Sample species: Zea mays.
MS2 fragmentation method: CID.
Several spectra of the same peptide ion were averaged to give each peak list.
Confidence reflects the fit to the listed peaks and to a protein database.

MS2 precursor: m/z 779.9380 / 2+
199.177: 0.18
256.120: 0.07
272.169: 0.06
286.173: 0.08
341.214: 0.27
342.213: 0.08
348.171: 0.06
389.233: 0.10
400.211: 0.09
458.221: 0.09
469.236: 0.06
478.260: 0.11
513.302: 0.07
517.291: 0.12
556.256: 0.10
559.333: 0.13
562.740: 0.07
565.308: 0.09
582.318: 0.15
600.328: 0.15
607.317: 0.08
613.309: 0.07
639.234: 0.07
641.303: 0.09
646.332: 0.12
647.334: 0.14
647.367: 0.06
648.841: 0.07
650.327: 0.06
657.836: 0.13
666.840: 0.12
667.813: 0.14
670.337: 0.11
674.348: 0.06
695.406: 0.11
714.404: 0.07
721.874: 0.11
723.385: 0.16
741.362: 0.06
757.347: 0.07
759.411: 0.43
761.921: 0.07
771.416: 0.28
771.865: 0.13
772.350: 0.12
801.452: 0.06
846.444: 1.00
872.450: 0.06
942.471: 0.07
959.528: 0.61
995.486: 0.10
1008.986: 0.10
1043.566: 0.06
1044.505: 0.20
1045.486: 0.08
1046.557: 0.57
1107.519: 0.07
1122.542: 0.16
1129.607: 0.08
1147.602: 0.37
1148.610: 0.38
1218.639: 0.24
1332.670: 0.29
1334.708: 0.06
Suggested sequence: LINATSISLEQLEK
Match probability: 99%
Other possibilities: n/a
Mods: none | Formula: C68H119N17O24 | Cleavages seen: 11 of 13 | Protein match: ATP synthase subunit b, chloroplastic (atpF, P48186) | Location: 110-123 | Stretches of unproven order: L12-K14
Fragment ions:
a2+: 199.177
b3+: 341.214
b3+ isotope: 342.213
y3+: 389.233
internal INAT: 400.211
internal SLEQ: 458.221
b5+: 513.302
y4+: 517.291
b6-H2O+: 582.318
b6+: 600.328
y5+: 646.332
y12-H2O++: 657.836
y12++: 666.840
b7-H2O+: 695.406
y13++: 723.385
y6+: 759.411
parent-NH3++: 771.416
y7+: 846.444
y8+: 959.528
y9+: 1046.557
y10+: 1147.602
y10+ isotope: 1148.610
y11+: 1218.639
y12+: 1332.670